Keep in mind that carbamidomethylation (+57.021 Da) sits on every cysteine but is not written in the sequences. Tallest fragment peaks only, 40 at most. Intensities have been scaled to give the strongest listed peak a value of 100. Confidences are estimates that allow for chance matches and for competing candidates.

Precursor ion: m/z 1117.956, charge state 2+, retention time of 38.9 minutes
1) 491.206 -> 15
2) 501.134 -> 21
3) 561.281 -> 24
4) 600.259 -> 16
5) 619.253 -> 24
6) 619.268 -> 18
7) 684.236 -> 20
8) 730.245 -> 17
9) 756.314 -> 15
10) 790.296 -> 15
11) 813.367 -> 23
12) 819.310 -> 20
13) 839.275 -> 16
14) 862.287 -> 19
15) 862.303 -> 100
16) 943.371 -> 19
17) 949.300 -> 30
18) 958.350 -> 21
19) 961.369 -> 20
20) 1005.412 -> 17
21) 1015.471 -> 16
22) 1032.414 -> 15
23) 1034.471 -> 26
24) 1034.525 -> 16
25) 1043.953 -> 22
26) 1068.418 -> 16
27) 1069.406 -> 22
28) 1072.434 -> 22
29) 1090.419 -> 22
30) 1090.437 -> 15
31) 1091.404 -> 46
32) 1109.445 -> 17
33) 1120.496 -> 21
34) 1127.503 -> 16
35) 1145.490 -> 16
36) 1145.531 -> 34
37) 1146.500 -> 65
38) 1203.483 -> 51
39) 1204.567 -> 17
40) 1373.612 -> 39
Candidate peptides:
* ELGMEEEDVIEVY(+79.97)QEQTGG, very likely
PTMs: phosphorylation on Y13 | Elemental formula: C90H140N21O41PS | Monoisotopic mass: 2233.8974 Da | Explained intensity: 38% | Bond coverage: 6 of 18 | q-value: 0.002 | Source protein: Small ubiquitin-related modifier 1 (SUMO1, P63165) | Protein positions: 79-97 | Organism: Homo sapiens | Order not fixed by the main ion series: E1-V9, E15-G19
Peak identities: y5 (491.206), y6 (619.268), y7 (862.303), y8 (961.369), y9 (1090.419), y10 (1203.483), b9 (1032.414), b10 (1145.490), b12 (1373.612), y8-H2O (943.371), b10-H2O (1127.503), parent-NH3(2+) (1109.445), int. Y(+79.97)QE (501.134)

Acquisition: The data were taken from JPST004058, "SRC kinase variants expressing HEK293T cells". Origin (species): Homo sapiens. Experimental condition: strain: HEK293T; material: cell lysate; extract: TiO2 phosphopeptide enrichment. The peptides come from proteins digested with trypsin.